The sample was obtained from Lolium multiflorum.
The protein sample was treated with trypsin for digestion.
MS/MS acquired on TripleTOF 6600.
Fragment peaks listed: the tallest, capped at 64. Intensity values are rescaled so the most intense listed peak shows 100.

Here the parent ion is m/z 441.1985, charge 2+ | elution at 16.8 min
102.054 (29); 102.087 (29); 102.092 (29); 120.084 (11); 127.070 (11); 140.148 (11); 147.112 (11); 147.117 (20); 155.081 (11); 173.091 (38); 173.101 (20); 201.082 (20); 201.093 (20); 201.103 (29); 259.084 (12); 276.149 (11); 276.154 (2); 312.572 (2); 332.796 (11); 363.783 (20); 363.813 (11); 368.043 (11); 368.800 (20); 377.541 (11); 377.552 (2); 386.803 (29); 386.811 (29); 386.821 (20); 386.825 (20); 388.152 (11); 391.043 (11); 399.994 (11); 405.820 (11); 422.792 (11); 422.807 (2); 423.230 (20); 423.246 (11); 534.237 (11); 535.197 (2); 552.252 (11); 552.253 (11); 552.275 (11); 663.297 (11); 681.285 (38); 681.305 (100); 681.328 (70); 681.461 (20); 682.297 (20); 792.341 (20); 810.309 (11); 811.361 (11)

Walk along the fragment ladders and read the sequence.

The uncharged mass of the precursor at m/z 441.1985 (2+) is 880.382 Da.

The y-ion series, read from the C-terminus, with a start of 19.018 (water plus a proton):
y1 147.112: +128.094 = K
y2 276.154: +129.042 = E
y3 423.230: +147.076 = F
y4 552.275: +129.045 = E
y5 681.305: +129.030 = E
Last y -> MH+ (whole peptide): 200.08 = a gap that could be A + E

From these steps alone: [200.08 Da]EEFEK.

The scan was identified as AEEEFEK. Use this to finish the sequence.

200.08 Da is AE, whose residues add up to 200.080.
The peptide's calculated mass is 880.381 Da.

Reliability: 0.99
Marked peaks: y5 at 681.305 | a2 at 173.091 | imm(E) at 102.054 | b2 at 201.082 | y3 at 423.230 | y6-H2O at 792.341 | y1 at 147.112 | y4-H2O at 534.237 | y4 at 552.275 | y5-H2O at 663.297 | y2 at 276.154 | int(EEEF) at 535.197